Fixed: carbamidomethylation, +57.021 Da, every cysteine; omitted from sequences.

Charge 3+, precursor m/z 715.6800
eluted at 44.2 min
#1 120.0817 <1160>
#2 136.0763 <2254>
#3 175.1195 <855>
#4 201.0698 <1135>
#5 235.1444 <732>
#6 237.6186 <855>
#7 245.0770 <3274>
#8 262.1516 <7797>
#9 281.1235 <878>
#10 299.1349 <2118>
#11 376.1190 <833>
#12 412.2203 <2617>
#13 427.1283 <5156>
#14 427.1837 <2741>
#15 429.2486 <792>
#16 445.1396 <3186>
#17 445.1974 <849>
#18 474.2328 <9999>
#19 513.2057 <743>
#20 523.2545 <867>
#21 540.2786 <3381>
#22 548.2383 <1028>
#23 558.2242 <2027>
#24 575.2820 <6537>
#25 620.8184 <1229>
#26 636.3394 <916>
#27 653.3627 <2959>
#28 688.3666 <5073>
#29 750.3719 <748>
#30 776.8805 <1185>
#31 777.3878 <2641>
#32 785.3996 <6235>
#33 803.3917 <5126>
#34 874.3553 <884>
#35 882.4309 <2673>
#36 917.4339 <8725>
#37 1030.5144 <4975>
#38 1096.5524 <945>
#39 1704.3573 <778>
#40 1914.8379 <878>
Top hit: EN(deam)MSLPSNLQLNDLTPDSR (secure)
Mods: deamidation on N2
Calculated mass: 2144.0056 Da
Precursor error: +5.9 ppm
Bond coverage: 12 of 18
Species: Homo sapiens
Explained peaks: 175.1195 -> y1; 262.1516 -> y2; 474.2328 -> y4; 237.6186 -> y4^2; 575.2820 -> y5; 688.3666 -> y6; 803.3917 -> y7; 917.4339 -> y8; 1030.5144 -> y9; 636.3394 -> y11^2; 785.3996 -> y14^2; 245.0770 -> b2; 376.1190 -> b3; 874.3553 -> b8; 776.8805 -> y14-17^2; 445.1396 -> b4-18; 558.2242 -> b5-18; 281.1235 -> internal PSN-18; 299.1349 -> internal PSN; 412.2203 -> internal LPSN; 540.2786 -> internal PSNLQ; 653.3627 -> internal PSNLQL

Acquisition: Sample species: Homo sapiens. Peptides were produced with trypsin as the protease. Which fragmentation method? HCD.